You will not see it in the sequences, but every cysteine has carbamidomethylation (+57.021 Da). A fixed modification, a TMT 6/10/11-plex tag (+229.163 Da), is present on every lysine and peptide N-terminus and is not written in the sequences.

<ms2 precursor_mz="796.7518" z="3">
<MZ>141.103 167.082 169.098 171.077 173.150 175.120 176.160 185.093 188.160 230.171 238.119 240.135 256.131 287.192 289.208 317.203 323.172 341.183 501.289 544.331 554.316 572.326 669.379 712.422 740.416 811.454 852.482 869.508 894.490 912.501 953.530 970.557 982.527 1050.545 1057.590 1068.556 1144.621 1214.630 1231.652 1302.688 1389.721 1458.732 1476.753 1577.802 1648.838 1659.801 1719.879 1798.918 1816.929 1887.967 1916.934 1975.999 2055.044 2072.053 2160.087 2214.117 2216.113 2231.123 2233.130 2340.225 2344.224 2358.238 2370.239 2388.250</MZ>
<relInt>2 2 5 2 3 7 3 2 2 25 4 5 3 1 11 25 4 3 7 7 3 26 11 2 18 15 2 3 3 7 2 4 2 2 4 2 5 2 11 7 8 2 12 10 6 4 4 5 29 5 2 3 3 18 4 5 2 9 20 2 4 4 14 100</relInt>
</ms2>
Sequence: SPSAPAATSSASSSTSSYKR
Posterior probability: 0.99
Modified residues: only the fixed ones
Molecular formula: C94[13C]8H168N26[15N]2O37
Calculated monoisotopic mass: 2387.2334 Da
Precursor mass error: +0.1 ppm
Protein's organism: Homo sapiens
Neutral mass: 2387.234 Da
Residues the ladder does not order: P2-S3, S16-K19
Peaks accounted for: 141.103 internal AP-CO, 167.082 internal PS-H2O, 169.098 internal AP, 175.120 y1, 185.093 internal PS, 230.171 cleaved tag, 238.119 internal PSA-H2O, 240.135 internal APA, 256.131 internal PSA, 289.208 a1, 317.203 b1, 341.183 internal PAAT, 501.289 b3, 544.331 a4, 554.316 b4-H2O, 572.326 b4, 669.379 b5, 712.422 a6, 740.416 b6, 811.454 b7, 852.482 y5-NH3, 869.508 y5, 894.490 b8-H2O, 912.501 b8, 953.530 y6-NH3, 970.557 y6, 1057.590 y7, 1068.556 b10-H2O, 1144.621 y8, 1214.630 y9-NH3, 1231.652 y9, 1302.688 y10, 1389.721 y11, 1458.732 y12-H2O, 1476.753 y12, 1577.802 y13, 1648.838 y14, 1719.879 y15, 1798.918 y16-H2O, 1816.929 y16, 1887.967 y17, 2072.053 y19, 2388.250 precursor

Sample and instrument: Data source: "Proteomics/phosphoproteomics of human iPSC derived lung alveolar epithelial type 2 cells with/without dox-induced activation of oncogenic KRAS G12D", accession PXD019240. Taxon: Homo sapiens. Recorded for this sample: strain: iPSC line with NKX2-1 GFP and SFTPC tdTomato reporters; material: iPSC-derived alveolar epithelial type 2 cells; genotype: doxycycline-inducible KRAS G12D in AAVS1; extract: whole proteome; tmt mix: doxycycline vs vehicle. The protease here was trypsin. The mass spectrometer used for acquisition was Q Exactive HF-X. The software merged each recognised isotope cluster into one peak at charge 1.